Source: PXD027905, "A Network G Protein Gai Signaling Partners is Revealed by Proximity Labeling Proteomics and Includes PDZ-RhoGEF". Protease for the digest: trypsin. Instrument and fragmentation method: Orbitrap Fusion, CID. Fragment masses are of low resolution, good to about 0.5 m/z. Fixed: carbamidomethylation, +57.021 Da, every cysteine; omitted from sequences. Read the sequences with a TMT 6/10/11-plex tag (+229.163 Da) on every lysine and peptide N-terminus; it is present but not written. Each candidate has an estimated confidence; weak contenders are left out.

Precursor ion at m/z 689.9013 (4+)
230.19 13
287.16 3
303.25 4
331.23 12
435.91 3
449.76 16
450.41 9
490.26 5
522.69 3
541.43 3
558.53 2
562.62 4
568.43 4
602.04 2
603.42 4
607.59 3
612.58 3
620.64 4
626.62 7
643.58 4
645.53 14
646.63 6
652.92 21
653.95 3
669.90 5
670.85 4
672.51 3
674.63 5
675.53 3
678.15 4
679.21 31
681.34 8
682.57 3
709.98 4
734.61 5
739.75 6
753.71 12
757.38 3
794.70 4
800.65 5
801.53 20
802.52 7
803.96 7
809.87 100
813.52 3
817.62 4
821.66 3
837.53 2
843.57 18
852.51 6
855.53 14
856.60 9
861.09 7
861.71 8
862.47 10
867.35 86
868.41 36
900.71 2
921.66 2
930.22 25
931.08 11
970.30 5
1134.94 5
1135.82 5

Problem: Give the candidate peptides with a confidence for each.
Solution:
#1 TPIKPQQSESSASRPTLNK [confident, 99%]

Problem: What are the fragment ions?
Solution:
* 809.87 = y18(3+)
* 679.21 = b15-H2O(3+)
* 930.22 = y15(2+)
* 652.92 = b14(3+)
* 801.53 = y5
* 449.76 = b4(2+)
* 645.53 = y10(2+)
* 753.71 = y12(2+)
* 331.23 = b1
* 802.52 = y5 iso1
* 734.61 = b9(2+)
* 490.26 = y2
* 709.98 = y11(2+)
* 603.42 = y3
* 817.62 = y13(2+)
* 303.25 = a1
* 821.66 = b11(2+)
* 541.43 = b3
* 900.71 = b13(2+)
* 602.04 = y9(2+)

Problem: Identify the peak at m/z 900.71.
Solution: Identity of m/z 900.71: b13(2+) - the first 13 residues (TPIKPQQSESSAS), charge 2+.

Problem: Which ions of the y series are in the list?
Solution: y2, y3, y5, y9, y10, y11, y12, y13, y15 and y18.

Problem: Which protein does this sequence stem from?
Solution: HEAT repeat-containing protein 6 (HEATR6, Q6AI08), residues 297 to 315.

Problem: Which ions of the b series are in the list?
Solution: b1, b3, b4, b9, b11, b13 and b14.